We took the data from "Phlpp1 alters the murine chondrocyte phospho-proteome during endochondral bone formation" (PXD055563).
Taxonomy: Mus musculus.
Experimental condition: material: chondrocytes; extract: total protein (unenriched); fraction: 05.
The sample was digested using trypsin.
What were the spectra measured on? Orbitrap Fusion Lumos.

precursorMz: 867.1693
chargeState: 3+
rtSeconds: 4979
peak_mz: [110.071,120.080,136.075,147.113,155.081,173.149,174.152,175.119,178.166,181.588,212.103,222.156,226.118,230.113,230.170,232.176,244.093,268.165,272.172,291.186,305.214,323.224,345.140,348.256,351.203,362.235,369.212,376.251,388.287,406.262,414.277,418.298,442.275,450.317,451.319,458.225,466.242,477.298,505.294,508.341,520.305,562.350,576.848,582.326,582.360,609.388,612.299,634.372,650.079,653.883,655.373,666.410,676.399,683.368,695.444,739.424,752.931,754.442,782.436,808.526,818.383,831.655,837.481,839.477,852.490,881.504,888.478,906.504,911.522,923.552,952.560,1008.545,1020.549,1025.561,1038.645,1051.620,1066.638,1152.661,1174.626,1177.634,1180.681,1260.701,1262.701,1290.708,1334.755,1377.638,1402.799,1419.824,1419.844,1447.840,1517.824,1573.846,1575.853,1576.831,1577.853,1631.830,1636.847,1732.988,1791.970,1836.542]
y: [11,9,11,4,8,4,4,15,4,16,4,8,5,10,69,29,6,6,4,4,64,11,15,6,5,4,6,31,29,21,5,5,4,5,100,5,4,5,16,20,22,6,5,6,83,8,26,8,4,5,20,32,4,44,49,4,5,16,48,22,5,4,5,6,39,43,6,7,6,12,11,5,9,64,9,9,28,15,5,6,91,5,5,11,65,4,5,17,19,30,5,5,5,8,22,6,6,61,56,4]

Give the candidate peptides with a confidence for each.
{"[TMTpro]-AEK[TMTpro]ENPGLTQDIIMK[TMTpro]": 0.99}

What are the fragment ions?
268.165,int(PGL)
305.214,tag ion
345.140,int(TQD)
348.256,a1
369.212,int(PGLT)
376.251,b1
451.319,y1
458.225,int(LTQD)
477.298,a2
505.294,b2
582.326,b5-NH3²⁺
582.360,y2
612.299,int(PGLTQD)
676.399,int(K[TMTpro]EN)
695.444,y3
808.526,y4
923.552,y5
1038.645,a4
1051.620,y6
1066.638,b4
1152.661,y7
1180.681,b5
1260.701,b6-NH3
1334.755,b7
1402.799,y10-NH3
1419.824,y10
1419.844,a8
1447.840,b8
1791.970,b11

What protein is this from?
Programmed cell death protein 10 (Pdcd10, Q8VE70), residues 51 to 65.

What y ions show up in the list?
y1, y2, y3, y4, y5, y6, y7 and y10.